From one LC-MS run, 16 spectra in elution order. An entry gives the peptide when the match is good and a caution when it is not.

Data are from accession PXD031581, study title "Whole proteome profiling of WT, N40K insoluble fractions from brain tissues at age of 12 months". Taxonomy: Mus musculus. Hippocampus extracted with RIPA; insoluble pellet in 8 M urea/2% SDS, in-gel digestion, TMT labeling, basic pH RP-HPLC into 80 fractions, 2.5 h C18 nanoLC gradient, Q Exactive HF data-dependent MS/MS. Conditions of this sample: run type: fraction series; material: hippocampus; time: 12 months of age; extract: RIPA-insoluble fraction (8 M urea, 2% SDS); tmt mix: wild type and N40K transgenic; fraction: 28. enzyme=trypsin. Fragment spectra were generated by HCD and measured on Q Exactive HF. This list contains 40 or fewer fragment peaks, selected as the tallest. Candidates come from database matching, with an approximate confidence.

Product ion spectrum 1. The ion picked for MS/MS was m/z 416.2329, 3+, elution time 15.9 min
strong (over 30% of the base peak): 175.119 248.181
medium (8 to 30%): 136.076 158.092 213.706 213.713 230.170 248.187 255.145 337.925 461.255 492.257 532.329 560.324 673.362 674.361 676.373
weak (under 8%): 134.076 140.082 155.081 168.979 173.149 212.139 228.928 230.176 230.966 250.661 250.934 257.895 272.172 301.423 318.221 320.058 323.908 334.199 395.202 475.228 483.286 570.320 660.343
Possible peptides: {"(tmt)-NRSPAPGYR": "85%", "something else": "15%"}
Assigned peaks:
m/z 136.08: imm Y
m/z 158.09: y1-NH3+
m/z 175.12: y1+
m/z 230.17: intact tag
m/z 250.66: b2++
m/z 395.20: y3+
m/z 475.23: y4-NH3+
m/z 483.29: b2-NH3+
m/z 492.26: y4+
m/z 570.32: b3-NH3+
m/z 660.34: y6+

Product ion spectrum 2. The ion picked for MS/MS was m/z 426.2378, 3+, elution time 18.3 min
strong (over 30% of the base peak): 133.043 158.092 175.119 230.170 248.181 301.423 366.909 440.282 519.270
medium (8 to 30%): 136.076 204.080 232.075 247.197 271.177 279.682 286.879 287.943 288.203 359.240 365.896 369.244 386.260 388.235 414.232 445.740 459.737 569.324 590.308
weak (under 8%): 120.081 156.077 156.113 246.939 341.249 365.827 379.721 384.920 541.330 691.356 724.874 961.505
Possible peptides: {"(tmt)-RAETAC(cam)ALR": "98%"}
Assigned peaks:
m/z 133.04: imm C(cam)
m/z 158.09: y1-NH3+
m/z 175.12: y1+
m/z 230.17: intact tag
m/z 271.18: y2-NH3+
m/z 288.20: y2+
m/z 359.24: y3+
m/z 379.72: b5++
m/z 440.28: b2-NH3+
m/z 459.74: b6++
m/z 519.27: y4+
m/z 569.32: b3-NH3+
m/z 590.31: y5+
m/z 691.36: y6+

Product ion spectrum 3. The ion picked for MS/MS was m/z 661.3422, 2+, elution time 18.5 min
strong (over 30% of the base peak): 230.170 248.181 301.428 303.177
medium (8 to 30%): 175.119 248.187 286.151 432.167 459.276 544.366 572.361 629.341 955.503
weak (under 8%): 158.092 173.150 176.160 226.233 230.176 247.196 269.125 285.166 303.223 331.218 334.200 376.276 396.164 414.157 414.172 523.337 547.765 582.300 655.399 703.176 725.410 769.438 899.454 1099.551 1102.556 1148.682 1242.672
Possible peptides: {"(tmt)-TQIM(ox)NADQR": "70%", "something else": "30%"}
Assigned peaks:
m/z 158.09: y1-NH3+
m/z 175.12: y1+
m/z 230.17: intact tag
m/z 285.17: y2-H2O+
m/z 286.15: y2-NH3+
m/z 303.18: y2+
m/z 303.22: a1+
m/z 331.22: b1+
m/z 459.28: b2+
m/z 544.37: a3+
m/z 572.36: b3+
m/z 629.34: precursor-CH4SO++
m/z 655.40: b4-CH4SO+
m/z 769.44: b5-CH4SO+
m/z 955.50: b7-CH4SO+

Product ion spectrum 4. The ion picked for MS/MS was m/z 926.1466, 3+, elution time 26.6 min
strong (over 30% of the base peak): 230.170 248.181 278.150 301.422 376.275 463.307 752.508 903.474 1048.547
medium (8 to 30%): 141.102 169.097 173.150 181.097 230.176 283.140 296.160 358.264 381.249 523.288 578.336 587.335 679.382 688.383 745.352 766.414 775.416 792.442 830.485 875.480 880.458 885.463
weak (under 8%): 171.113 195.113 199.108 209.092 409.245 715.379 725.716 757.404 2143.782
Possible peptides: none found

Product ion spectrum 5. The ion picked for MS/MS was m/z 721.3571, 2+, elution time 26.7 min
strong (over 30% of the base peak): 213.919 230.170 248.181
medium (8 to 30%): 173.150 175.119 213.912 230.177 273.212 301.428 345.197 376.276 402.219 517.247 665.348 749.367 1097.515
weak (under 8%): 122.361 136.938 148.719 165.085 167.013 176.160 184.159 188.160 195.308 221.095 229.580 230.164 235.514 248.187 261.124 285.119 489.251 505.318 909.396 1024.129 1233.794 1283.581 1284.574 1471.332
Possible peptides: no confident match

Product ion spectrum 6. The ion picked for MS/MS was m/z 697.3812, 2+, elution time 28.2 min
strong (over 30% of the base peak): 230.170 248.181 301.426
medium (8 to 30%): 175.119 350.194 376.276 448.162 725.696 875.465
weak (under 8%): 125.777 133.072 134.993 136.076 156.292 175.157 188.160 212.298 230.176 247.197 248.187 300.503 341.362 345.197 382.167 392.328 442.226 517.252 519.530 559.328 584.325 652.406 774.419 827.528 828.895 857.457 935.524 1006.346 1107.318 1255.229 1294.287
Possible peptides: no reliable match

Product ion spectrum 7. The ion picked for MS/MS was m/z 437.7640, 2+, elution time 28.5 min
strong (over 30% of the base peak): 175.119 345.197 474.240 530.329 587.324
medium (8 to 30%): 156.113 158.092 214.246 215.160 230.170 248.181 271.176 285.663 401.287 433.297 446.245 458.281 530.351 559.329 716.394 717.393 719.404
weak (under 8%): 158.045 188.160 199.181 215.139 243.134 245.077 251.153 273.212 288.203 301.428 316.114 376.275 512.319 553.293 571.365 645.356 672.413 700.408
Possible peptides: no reliable match

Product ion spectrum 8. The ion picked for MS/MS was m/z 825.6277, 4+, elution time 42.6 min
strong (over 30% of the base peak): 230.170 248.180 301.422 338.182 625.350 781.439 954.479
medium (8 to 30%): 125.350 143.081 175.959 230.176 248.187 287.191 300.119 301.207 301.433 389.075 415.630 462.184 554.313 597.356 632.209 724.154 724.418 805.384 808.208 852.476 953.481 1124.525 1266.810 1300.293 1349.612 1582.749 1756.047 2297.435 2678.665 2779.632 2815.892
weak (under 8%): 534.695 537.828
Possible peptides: unassigned

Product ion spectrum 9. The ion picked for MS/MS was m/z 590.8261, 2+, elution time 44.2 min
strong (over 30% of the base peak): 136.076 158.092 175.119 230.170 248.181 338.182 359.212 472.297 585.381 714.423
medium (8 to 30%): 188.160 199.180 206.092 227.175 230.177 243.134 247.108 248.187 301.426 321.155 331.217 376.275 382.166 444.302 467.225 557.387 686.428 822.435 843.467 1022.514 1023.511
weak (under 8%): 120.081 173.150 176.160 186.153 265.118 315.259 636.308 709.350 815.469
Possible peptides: {"(tmt)-ELLEEYR": "85%", "something else": "15%"}
Assigned peaks:
m/z 136.08: imm Y
m/z 158.09: y1-NH3+
m/z 175.12: y1+
m/z 199.18: internal LL-CO
m/z 227.18: internal LL
m/z 230.17: intact tag
m/z 243.13: internal LE
m/z 321.16: y2-NH3+
m/z 331.22: a1+
m/z 338.18: y2+
m/z 359.21: b1+
m/z 444.30: a2+
m/z 467.23: y3+
m/z 472.30: b2+
m/z 557.39: a3+
m/z 585.38: b3+
m/z 686.43: a4+
m/z 709.35: y5+
m/z 714.42: b4+
m/z 815.47: a5+
m/z 822.44: y6+
m/z 843.47: b5+

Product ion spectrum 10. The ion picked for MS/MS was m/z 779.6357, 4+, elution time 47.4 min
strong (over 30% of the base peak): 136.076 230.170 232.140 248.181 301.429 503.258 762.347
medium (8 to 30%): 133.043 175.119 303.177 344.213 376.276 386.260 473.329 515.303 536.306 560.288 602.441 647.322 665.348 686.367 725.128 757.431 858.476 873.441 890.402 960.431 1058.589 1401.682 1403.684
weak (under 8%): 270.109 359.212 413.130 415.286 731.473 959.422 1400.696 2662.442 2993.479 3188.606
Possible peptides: unknown

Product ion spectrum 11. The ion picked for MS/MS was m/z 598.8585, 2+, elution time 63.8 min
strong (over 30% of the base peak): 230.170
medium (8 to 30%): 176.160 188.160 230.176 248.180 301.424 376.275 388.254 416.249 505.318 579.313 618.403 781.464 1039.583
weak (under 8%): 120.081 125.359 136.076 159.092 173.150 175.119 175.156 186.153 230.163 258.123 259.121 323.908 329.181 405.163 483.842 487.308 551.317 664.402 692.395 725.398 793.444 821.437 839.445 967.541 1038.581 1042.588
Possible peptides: unidentified

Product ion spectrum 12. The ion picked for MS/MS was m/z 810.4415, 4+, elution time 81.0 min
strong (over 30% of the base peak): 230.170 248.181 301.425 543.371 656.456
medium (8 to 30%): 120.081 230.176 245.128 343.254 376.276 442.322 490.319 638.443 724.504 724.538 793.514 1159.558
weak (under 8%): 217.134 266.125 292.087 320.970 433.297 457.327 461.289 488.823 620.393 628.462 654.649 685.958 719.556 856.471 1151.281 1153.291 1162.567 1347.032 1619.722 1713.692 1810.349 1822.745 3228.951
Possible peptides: none found

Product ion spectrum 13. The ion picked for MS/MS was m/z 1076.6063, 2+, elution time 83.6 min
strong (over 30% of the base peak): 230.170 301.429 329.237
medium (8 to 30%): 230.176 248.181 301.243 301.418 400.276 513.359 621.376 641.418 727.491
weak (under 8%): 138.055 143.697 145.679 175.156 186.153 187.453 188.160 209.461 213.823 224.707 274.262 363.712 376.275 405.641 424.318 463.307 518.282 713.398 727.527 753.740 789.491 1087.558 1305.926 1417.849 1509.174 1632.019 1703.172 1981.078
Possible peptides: {"(tmt)-VALQFTGLGGQTESASK(tmt)": "90%"}
Assigned peaks:
m/z 230.17: intact tag
m/z 301.24: a1+
m/z 329.24: b1+
m/z 376.28: y1+
m/z 400.28: b2+
m/z 463.31: y2+
m/z 513.36: b3+
m/z 621.38: y4+
m/z 641.42: b4+

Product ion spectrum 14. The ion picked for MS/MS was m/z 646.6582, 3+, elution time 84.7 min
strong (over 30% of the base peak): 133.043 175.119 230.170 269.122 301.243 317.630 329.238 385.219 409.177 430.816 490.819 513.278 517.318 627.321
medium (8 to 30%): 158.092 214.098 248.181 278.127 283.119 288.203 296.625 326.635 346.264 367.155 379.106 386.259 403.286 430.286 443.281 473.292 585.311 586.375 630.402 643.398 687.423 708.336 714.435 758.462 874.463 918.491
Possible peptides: not identified

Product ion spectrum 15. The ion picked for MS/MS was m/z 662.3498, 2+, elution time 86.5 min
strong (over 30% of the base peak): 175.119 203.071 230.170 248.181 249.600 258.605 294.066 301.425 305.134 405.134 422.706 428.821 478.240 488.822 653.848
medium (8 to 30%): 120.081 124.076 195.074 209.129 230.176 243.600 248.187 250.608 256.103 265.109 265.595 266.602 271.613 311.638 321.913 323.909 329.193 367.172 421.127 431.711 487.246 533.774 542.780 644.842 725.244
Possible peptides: none found

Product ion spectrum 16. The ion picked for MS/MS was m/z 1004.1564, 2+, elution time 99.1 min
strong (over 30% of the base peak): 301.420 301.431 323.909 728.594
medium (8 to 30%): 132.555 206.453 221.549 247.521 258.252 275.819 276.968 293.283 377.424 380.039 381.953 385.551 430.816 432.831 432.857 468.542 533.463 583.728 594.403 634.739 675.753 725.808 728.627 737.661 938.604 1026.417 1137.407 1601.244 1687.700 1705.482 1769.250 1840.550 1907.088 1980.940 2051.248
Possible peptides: none found